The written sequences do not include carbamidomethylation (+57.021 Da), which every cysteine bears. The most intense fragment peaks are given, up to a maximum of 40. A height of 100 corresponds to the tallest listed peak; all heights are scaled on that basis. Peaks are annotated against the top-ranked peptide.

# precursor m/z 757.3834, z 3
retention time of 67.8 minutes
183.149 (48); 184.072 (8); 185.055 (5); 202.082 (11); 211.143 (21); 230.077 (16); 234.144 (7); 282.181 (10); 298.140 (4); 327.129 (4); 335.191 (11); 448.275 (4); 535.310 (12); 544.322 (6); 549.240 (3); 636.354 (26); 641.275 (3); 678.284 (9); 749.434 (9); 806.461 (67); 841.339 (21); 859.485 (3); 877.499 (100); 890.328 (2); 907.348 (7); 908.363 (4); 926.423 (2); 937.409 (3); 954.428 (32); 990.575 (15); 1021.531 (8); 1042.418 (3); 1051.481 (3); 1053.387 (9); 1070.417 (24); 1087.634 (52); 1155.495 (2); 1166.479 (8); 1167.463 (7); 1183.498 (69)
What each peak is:
| m/z | ion |
|---|---|
| 234.144 | y2 +SK |
| 335.191 | y3 +T |
| 448.275 | y4 +L |
| 535.310 | y5 +S |
| 636.354 | y6 +T |
| 749.434 | y7 +L |
| 806.461 | y8 +G |
| 877.499 | y9 +A |
| 990.575 | y10 +I |
| 1087.634 | y11 +P |
| 544.322 | y11^2 |
| 230.077 | b2 +ND |
| 327.129 | b3 +P |
| 907.348 | b8 |
| 1070.417 | b9 +Y |
| 1183.498 | b10 +L |
| 859.485 | y9-18 |
| 890.328 | b8-17 |
| 1053.387 | b9-17 |
| 1166.479 | b10-17 |
| 202.082 | a2 |
| 1042.418 | a9 |
| 1155.495 | a10 |
| 183.149 | int(LP-28) |
| 211.143 | int(LP) |
| 282.181 | int(PIA) |
| 298.140 | int(PEA) |
| 549.240 | int(PEANH) |
| 678.284 | int(PEANHE) |
Proposed sequence: NDPEANHEYLPIAGLTSLTSK (prob. 0.99)
Modified residues: none; Calculated monoisotopic mass: 2269.1226 Da; Mass error: +2.5 ppm; Cleavages seen: 14 of 20; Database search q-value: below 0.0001; Protein match: Aspartate aminotransferase (SMACR_01203, A0A8S8ZXZ0); Organism: Sordaria macrospora; Residues whose order the peaks leave open: N1-D2, E4-E8, S20-K21

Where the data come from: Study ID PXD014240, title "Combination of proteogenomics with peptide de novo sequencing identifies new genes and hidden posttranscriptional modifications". Organism(s): Sordaria macrospora. Conditions of this sample: strain: R19027 (wild type); genotype: wild type; genome: PRJNA391581; material: mycelium; time: 7 days; medium: BMM liquid medium; method: trypsin digestion, pH 8. Peptides were produced with trypsin as the protease.